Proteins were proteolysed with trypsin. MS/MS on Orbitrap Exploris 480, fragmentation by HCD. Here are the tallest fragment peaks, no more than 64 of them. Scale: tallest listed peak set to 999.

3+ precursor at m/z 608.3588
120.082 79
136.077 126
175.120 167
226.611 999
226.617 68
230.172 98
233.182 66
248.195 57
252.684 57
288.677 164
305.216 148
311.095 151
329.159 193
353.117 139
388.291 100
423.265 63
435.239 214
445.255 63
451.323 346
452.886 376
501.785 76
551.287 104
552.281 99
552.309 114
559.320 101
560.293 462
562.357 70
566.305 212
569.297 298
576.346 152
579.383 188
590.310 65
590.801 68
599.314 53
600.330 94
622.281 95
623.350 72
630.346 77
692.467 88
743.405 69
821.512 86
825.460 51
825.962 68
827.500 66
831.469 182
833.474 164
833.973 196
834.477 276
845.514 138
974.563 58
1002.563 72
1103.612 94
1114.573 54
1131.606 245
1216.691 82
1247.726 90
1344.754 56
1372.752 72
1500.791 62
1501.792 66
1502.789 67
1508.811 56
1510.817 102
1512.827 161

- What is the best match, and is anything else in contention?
  [TMTpro]-RDPSLEEIQK[TMTpro]
Certainty: almost certain

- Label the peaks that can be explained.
  288.677	b2²⁺
305.216	whole tag
451.323	y1
501.785	b6²⁺
559.320	b2-NH3
562.357	y2-NH3
566.305	b7²⁺
576.346	b2
579.383	y2
692.467	y3
743.405	b4-NH3
821.512	y4
974.563	a6
1002.563	b6
1103.612	a7
1114.573	b7-NH3
1131.606	b7
1247.726	y8
1344.754	y9-H2O
1372.752	b9

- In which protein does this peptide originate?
  Stathmin-4 (Stmn4, P63042), residues 87 to 96.

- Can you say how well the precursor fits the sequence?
  Theoretical m/z = 608.3555, thus error = +5.5 ppm.

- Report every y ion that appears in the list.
  y1, y2, y3, y4 and y8.